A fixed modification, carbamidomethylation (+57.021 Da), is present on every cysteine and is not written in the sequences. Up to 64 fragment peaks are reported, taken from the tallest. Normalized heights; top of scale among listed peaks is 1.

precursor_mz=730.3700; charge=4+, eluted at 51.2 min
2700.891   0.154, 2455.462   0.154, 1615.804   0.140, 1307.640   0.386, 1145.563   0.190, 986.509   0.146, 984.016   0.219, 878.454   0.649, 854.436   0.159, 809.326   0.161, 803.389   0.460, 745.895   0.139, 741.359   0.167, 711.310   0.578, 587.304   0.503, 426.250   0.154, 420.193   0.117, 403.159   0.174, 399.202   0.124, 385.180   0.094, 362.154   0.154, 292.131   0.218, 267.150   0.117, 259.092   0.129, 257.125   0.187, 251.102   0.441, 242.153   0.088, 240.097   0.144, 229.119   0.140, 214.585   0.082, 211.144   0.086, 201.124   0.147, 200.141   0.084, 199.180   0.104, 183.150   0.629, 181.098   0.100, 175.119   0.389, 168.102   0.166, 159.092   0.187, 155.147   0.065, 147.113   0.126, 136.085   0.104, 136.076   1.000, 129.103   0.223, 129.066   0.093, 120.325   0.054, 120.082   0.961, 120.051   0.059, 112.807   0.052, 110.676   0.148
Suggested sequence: YQQQYLQ[Deamidated]PLPLTHYELVTDAFGHR
How sure: low, 60%
Other possibilities: YQQQYLQPLPLTHYELVTDAFGHR as its M+1 isotope (very low, 25%)
The 1 Da shift has two readings: isotope or deamidation.
From protein: RNA-binding protein 15 (RBM15, Q96T37)
Assigned peaks for the leading candidate:
  175.119 y(1)
  587.304 y(5)
  803.389 y(7)
  1307.640 y(11)
  878.454 y(15)++
  292.131 b(2)
  420.193 b(3)
  711.310 b(5)
  403.159 b(3)-NH3
  1145.563 b(9)-H2O
  183.150 int. PL-CO
  201.124 int. VT
  211.144 int. PL
  257.125 int. QQ
  741.359 int. PLTHYE
  120.082 imm. F
  136.076 imm. Y

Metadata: Origin (species): Homo sapiens. The digest was prepared with trypsin. Peptide fragmentation: HCD.